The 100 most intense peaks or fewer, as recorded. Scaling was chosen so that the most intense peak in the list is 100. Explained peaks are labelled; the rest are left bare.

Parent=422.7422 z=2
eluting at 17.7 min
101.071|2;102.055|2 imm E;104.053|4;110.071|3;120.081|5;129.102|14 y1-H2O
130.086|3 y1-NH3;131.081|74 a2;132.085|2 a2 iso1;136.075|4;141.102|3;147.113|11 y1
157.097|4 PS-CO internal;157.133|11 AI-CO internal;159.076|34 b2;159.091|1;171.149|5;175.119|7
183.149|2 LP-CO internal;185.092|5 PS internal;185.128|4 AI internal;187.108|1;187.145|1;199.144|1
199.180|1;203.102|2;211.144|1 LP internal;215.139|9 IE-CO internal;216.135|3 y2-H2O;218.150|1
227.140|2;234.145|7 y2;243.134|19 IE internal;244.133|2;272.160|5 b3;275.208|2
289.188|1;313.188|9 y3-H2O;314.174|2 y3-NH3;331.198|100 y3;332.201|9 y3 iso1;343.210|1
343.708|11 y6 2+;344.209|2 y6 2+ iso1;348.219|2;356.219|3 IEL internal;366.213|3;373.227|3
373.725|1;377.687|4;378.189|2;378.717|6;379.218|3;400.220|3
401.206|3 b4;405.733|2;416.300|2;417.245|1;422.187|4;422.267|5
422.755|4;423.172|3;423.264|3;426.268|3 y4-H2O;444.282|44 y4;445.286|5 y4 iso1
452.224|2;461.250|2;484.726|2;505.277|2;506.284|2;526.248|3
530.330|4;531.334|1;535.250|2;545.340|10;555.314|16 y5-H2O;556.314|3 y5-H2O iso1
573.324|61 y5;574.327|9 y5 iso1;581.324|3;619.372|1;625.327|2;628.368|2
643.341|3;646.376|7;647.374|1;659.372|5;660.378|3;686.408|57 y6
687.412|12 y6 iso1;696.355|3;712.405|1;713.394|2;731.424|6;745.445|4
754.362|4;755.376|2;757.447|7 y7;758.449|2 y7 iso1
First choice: SAIELPSK (confidence 0.99)
PTMs: none | Chemical formula: C37H65N9O13 | Explained intensity: 76% | Backbone bonds with an ion: 7 of 7
Further peaks fit a co-eluting peptide: MRHSLEMTTAIQAAK (4+, m/z 422.72): y2 218.150, y3 289.188, y4 417.245, y5 530.330, b5 625.327, b6 754.362

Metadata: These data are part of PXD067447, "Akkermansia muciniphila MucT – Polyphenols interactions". Species: Akkermansia muciniphila ATCC BAA-835. Recorded for this sample: strain: MucT (ATCC BAA-835); material: cells; medium: basal medium; treatment: vehicle control; time: 12 h. Digested with trypsin. Setup: Orbitrap Exploris 480, HCD.